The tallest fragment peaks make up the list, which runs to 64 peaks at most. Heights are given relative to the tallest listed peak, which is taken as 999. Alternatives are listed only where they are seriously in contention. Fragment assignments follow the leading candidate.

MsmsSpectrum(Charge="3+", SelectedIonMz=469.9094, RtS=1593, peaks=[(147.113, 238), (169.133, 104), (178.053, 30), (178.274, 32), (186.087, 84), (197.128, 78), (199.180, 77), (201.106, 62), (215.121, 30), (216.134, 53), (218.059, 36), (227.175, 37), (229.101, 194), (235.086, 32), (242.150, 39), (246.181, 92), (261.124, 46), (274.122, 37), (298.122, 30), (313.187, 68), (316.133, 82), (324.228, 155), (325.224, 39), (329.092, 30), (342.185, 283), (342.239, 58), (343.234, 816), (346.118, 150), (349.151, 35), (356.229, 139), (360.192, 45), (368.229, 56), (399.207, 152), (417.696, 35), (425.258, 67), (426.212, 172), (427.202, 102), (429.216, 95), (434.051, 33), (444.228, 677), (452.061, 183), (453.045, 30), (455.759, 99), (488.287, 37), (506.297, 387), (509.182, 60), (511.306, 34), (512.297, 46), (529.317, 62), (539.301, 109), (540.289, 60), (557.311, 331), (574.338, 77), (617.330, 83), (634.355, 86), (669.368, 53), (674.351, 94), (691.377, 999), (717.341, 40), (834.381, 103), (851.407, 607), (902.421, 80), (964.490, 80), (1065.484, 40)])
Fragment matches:
147.113  y1+ +K
246.181  y2+ +V
343.234  y3+ +P
506.297  y4+ +Y
634.355  y5+ +Q
691.377  y6+ +G
851.407  y7+ +C[+57.0215]
964.490  y8+ +L
216.134  b2+ +KS
313.187  b3+ +P
444.228  b4+ +M
557.311  b5+ +L
717.341  b6+ +C[+57.0215]
902.421  b8+ +GQ
1065.484  b9+ +Y
325.224  y3-H2O+
488.287  y4-H2O+
617.330  y5-NH3+
674.351  y6-NH3+
834.381  y7-NH3+
417.696  y7-NH3++
427.202  b4-NH3+
539.301  b5-H2O+
540.289  b5-NH3+
529.317  a5+
169.133  internal-PV-CO
186.087  internal-GQ
197.128  internal-PV
201.106  internal-PM-CO
218.059  internal-C[+57.0215]G
229.101  internal-PM
261.124  internal-YP
274.122  internal-LC[+57.0215]
298.122  internal-SPM-H2O
316.133  internal-SPM
342.185  internal-PML
346.118  internal-C[+57.0215]GQ
349.151  internal-GQY
360.192  internal-YPV
429.216  internal-SPML
509.182  internal-C[+57.0215]GQY
Candidate sequences: {"KSPMLC[+57.0215]GQYPVK": "99%"}
Mods: carbamidomethylation on C6
Molecular formula: C62H102N16O17S2
Theoretical neutral mass: 1406.7050 Da
Error: +1.0 ppm
Bonds covered: 10 of 11
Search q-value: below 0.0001
Neutral mass: 1406.706 Da
Order taken from the database: K1-S2

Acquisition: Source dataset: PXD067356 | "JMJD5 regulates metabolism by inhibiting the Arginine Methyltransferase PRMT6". The study covers Homo sapiens and Mus musculus. Experimental condition: genotype: JMJD5 wild type. Digestion enzyme: trypsin. Tandem mass spectra were obtained on Orbitrap Fusion Lumos by means of HCD fragmentation.